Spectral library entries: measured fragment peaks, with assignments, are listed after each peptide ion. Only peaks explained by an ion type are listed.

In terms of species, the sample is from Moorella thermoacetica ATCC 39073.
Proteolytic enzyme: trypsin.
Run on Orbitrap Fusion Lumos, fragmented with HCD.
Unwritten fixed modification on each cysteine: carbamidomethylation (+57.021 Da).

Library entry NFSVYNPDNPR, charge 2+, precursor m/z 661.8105
(1061.502 95%) y9,
(974.470 35%) y8,
(875.401 100%) y7,
(712.337 41%) y6,
(695.315 5%) y6-17,
(598.295 58%) y5,
(581.267 7%) y5-17,
(501.242 3%) y4,
(430.209 11%) b4-18,
(386.215 32%) y3,
(369.187 4%) y3-17,
(349.150 11%) b3,
(332.126 3%) b3-17,
(331.140 50%) b3-18,
(327.129 4%) NPD internal,
(278.114 6%) YN internal,
(272.172 15%) y2,
(262.119 42%) b2,
(255.145 5%) y2-17,
(245.093 13%) b2-17,
(234.124 63%) a2,
(175.119 13%) y1,
(136.076 9%) Imm-Y,
(120.081 16%) Imm-F
Estimated probability: 0.99

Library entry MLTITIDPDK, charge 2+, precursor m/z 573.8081
(1015.571 10%) y9,
(902.483 65%) y8,
(801.437 27%) y7,
(688.351 54%) y6,
(587.302 12%) y5,
(474.222 19%) y4,
(359.193 92%) y3,
(346.180 13%) b3,
(330.168 11%) TID internal,
(328.170 18%) b3-18,
(262.140 8%) y2,
(245.132 32%) b2,
(217.137 100%) a2,
(147.113 18%) y1,
(130.086 7%) y1-17,
(129.102 16%) y1-18
Estimated probability: 0.99

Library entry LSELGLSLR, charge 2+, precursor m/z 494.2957
(874.501 71%) y8,
(856.489 8%) y8-18,
(787.469 59%) y7,
(769.459 6%) y7-18,
(658.426 64%) y6,
(545.342 100%) y5,
(528.317 2%) y5-17,
(488.320 13%) y4,
(482.262 3%) b5-18,
(387.188 2%) SELG internal,
(375.236 22%) y3,
(358.208 3%) y3-17,
(330.167 16%) b3,
(312.156 32%) b3-18,
(288.204 4%) y2,
(271.177 2%) y2-17,
(258.145 2%) GLS internal,
(243.134 2%) EL internal,
(225.124 2%) EL-18 internal,
(217.082 9%) SE internal,
(215.140 5%) EL-28 internal,
(201.124 22%) b2,
(199.072 6%) SE-18 internal,
(189.087 4%) SE-28 internal,
(183.113 18%) b2-18,
(175.119 13%) y1,
(173.129 23%) a2,
(171.113 2%) LG internal,
(158.093 2%) y1-17
Estimated probability: 0.99